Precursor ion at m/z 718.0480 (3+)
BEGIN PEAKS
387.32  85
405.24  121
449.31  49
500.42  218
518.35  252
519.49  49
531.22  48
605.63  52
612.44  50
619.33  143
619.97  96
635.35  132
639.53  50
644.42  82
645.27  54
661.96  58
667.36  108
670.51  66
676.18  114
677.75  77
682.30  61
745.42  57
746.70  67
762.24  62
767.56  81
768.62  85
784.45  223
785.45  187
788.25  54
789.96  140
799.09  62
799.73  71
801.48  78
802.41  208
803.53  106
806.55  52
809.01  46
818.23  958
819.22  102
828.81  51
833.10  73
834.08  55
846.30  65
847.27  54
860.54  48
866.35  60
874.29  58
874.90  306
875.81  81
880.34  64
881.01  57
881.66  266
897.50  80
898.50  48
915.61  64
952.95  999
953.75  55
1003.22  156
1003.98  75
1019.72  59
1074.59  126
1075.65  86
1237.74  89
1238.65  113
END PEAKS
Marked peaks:
- y3-H2O, 387.32
- y3, 405.24
- y4, 518.35
- y4 iso1, 519.49
- b10^2, 619.33
- b16^3, 635.35
- b6, 670.51
- b11^2, 676.18
- y6, 745.42
- y7-H2O, 784.45
- y7, 802.41
- y7 iso1, 803.53
- b14^2, 818.23
- b15^2, 874.90
- y8-H2O, 897.50
- y8, 915.61
- b16^2, 952.95
- b17^2, 1003.22
- b9, 1074.59
- b9 iso1, 1075.65
- b10, 1237.74
Likeliest peptide: DAQELLEKFYIGNLLRTE [99%]
Modified residues: none | Theoretical neutral mass: 2151.1212 Da | Precursor error: +0.5 ppm | Explained intensity: 57% | Bond coverage: 9 of 17 | Observed mass: 2151.122 Da | Order not shown by the fragments: D1-L6, E7-F9, N13-L14

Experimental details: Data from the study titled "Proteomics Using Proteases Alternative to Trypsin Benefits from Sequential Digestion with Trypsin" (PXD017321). Sample source (organism): Schizosaccharomyces pombe OY26. Experimental condition: strain: oy26; material: whole cell lysate; extract: in-gel digest with AspN. The proteins were cleaved with Asp-N. Data were collected with CID fragmentation on LTQ Orbitrap Elite. Fragments were measured at unit resolution, so match them within 0.5 m/z.